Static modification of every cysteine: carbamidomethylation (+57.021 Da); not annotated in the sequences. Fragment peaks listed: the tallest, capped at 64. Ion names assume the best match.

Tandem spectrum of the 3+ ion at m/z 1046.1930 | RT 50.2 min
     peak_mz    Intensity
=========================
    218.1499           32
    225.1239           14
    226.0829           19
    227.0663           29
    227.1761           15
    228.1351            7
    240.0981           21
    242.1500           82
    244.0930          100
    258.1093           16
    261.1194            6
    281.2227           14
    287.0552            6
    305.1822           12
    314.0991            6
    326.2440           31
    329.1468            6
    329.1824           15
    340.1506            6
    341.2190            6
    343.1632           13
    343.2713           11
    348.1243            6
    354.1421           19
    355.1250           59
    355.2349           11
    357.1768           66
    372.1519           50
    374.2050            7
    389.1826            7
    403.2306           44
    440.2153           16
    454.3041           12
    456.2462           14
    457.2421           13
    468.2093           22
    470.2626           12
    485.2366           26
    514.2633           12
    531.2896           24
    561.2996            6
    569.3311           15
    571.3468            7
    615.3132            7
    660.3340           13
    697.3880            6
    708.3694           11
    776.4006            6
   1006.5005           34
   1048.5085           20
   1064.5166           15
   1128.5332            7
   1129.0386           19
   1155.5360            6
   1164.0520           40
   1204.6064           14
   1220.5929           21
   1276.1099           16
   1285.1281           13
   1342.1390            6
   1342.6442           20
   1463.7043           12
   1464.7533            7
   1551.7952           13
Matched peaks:
ion	m/z
y(2) +AK	218.15
y(4) +GQ	403.23
y(5) +Q	531.29
y(6) +E	660.33
y(9) +PYQ	1048.51
y(10) +R	1204.61
y(12) +FL	1464.75
y(13) +S	1551.80
y(13)++	776.40
y(17)++	1006.50
y(19)++ +ED	1128.53
y(20)++ +A	1164.05
y(21)++ +I	1220.59
y(23)++ +DQ	1342.14
b(3) +VLI	326.24
b(4) +Q	454.30
b(5) +D	569.33
b(6) +Q	697.39
y(3)-NH3	329.18
y(5)-NH3	514.26
y(20)-NH3++	1155.54
y(22)-NH3++	1276.11
internal SEM	348.12
internal LIQ	355.23
internal IQD	357.18
internal QDQ	372.15
internal PYQ	389.18
internal LIQD	470.26
internal IQDQ	485.24
Best match: VLIQDQIAEDSEMLSFLRPYQEQGQAK [very high]
Formula: C137H218N36O46S; Theoretical neutral mass: 3135.5547 Da; Mass error: +0.8 ppm; Bond coverage: 15 of 26; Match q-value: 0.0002

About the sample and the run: Sample species: Vibrio anguillarum. Cleaved with trypsin. Instrument and fragmentation method: Q Exactive, HCD.